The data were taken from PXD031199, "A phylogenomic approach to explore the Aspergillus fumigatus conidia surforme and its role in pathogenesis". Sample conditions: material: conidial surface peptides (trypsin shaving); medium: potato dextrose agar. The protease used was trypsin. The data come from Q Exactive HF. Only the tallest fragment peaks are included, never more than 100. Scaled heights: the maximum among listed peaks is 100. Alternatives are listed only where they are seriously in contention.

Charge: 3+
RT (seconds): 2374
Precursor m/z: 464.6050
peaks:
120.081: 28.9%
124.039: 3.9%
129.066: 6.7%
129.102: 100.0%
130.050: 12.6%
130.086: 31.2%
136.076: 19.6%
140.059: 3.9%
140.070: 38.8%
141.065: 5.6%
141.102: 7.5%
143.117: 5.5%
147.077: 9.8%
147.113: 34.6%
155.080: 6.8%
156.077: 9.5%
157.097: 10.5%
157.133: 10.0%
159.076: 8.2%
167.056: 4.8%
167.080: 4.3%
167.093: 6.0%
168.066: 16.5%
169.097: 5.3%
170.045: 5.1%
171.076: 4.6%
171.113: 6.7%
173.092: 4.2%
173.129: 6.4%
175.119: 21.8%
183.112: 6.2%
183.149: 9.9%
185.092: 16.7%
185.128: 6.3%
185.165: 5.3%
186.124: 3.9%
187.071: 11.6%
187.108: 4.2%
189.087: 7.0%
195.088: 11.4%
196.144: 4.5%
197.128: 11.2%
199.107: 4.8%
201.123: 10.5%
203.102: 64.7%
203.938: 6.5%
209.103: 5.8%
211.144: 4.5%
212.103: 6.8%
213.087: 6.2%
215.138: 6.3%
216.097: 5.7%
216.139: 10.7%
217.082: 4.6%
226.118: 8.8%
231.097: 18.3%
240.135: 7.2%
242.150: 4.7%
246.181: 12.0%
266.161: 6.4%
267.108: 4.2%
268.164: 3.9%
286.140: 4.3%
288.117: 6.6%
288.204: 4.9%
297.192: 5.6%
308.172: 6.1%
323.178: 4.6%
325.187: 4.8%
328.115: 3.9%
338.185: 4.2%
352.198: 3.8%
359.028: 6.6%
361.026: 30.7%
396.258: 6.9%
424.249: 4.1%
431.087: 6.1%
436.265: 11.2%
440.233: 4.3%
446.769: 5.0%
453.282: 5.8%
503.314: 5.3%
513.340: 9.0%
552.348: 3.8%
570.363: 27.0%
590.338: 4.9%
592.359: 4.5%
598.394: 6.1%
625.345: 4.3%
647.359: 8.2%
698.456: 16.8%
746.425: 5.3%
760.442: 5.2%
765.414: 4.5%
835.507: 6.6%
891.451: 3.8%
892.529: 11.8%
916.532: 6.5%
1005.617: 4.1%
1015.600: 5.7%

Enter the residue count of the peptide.
Number of residues: 14.

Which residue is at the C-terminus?
K, lysine.

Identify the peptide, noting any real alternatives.
TEGVLGHKGPGLVK, probability 0.99

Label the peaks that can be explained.
  129.102 y(1)-H2O
  203.102 a(2)
  147.113 y(1)
  130.086 y(1)-NH3
  570.363 y(6)
  231.097 b(2)
  698.456 y(7)
  246.181 y(2)
  892.529 y(9)
  436.265 LGHK internal
  513.340 y(5)
  212.103 GPG internal
  288.117 b(3)
  835.507 y(8)
  213.087 b(2)-H2O
  308.172 LGH internal
  503.314 y(10)(2+)
  446.769 y(9)(2+)
  325.187 GPGL internal
  286.140 EGV internal
  440.233 b(9)(2+)
  1005.617 y(10)
  268.164 PGL internal

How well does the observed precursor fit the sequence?
The computed m/z is 464.6050; the error is therefore -0.1 ppm.

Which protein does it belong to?
PH domain-containing protein (Aud_007114, A0A8E0QXM9, Aspergillus udagawae), residues 78 to 91 (other genes whose proteins hold it: 4).